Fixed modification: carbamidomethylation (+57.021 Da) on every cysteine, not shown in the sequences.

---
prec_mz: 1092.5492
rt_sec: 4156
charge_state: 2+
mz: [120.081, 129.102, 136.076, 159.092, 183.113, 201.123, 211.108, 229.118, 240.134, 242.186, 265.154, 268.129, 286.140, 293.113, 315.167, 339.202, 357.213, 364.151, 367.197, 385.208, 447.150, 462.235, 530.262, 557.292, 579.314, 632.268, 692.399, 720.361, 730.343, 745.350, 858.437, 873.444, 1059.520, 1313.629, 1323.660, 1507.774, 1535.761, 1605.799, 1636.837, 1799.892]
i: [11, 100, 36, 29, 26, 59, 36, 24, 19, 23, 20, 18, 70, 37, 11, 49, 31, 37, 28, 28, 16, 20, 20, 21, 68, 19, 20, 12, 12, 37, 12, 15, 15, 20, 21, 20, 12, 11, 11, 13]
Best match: EVGVYEALKDDSWLKGEFV
Assignment confidence: high, 99%
Elemental formula: C101H150N22O32 | Theoretical neutral mass: 2183.0787 Da | Bond coverage: 9 of 18 | Taxon: Homo sapiens
Matched peaks: 120.081 -> F immonium; 136.076 -> Y immonium; 159.092 -> W immonium; 201.123 -> a2; 211.108 -> b2-H2O; 229.118 -> b2; 242.186 -> int LK; 265.154 -> y2; 268.129 -> b3-H2O; 286.140 -> b3; 293.113 -> int YE; 315.167 -> int KGE; 357.213 -> a4; 364.151 -> int YEA; 367.197 -> b4-H2O; 385.208 -> b4; 462.235 -> int KGEF; 530.262 -> b5-H2O; 579.314 -> y5; 692.399 -> y6; 730.343 -> b7-H2O; 858.437 -> b15-H2O²⁺; 1323.660 -> y11; 1507.774 -> y13; 1636.837 -> y14; 1799.892 -> y15

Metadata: Biological source: Homo sapiens. These are HCD spectra.